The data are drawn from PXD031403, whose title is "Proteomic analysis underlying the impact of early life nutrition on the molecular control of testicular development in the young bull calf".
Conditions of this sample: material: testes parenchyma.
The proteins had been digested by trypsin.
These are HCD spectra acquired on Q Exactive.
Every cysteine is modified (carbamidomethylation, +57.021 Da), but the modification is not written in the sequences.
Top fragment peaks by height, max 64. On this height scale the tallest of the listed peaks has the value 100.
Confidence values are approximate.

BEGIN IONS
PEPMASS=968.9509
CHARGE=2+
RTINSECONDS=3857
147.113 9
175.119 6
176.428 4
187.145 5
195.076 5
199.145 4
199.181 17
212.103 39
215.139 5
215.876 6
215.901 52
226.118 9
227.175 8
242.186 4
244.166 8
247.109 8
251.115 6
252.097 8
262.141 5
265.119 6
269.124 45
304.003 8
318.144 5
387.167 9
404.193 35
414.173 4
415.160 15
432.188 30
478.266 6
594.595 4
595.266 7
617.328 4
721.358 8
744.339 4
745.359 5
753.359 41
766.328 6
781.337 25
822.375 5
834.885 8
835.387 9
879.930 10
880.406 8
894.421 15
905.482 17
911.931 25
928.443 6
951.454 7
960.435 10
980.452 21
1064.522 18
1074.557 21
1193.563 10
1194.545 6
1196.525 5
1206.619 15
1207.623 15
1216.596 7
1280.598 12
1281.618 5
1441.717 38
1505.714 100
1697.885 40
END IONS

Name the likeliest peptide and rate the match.
NPGYPQSEGLLGECM[Oxidation]IR (99%)

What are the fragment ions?
y1 = 175.119, b2-NH3 = 195.076, int(LL-CO) = 199.181, b2 = 212.103, int(PQ) = 226.118, int(LL) = 227.175, b3-H2O = 251.115, b3-NH3 = 252.097, b3 = 269.124, int(PGY) = 318.144, a4 = 404.193, b4-H2O = 414.173, b4-NH3 = 415.160, b4 = 432.188, y4 = 595.266, y13-CH4SO²⁺ = 721.358, b7 = 744.339, y13²⁺ = 753.359, y6 = 781.337, y14²⁺ = 834.885, y14²⁺ isotope = 835.387, y16-CH4SO²⁺ = 879.930, y7 = 894.421, y16²⁺ = 911.931, precursor-NH3²⁺ = 960.435, y9 = 1064.522, y10 = 1193.563, y11-CH4SO = 1216.596, y11 = 1280.598, y13-CH4SO = 1441.717, y13 = 1505.714